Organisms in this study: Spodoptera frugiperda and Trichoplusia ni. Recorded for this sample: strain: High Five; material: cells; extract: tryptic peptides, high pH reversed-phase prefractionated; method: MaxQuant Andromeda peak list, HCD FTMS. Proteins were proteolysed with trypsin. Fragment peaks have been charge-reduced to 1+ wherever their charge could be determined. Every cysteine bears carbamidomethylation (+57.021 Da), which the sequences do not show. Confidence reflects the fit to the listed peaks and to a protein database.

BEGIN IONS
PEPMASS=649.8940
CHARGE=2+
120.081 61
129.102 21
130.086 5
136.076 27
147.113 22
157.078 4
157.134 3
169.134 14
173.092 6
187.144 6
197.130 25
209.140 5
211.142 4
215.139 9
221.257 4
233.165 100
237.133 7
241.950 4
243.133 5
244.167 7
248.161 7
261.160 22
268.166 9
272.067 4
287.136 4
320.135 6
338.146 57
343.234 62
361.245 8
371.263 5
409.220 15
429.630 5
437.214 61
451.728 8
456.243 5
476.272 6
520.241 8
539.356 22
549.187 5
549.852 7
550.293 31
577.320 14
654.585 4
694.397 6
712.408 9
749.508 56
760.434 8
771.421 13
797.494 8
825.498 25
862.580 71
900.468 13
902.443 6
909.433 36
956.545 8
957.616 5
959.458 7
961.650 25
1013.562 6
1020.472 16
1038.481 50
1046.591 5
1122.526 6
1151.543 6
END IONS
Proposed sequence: AEHVIPLPVPVK
Match confidence: 99%
Close rivals: none found
Modified residues: none | Formula: C62H103N15O15 | Share of listed intensity explained: 39% | Cleavages seen: 7 of 11 | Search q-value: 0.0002 | Measured neutral mass: 1297.773 Da
Ions assigned: 862.580 y(8), 343.234 y(3), 437.214 b(4), 338.146 b(3), 550.293 b(5), 961.650 y(9), 539.356 y(5), 147.113 y(1), 129.102 y(1)-18, 409.220 a(4), 760.434 b(7), 956.545 b(9), 549.852 y(10)^2, 173.092 a(2), 320.135 b(3)-18, 130.086 y(1)-17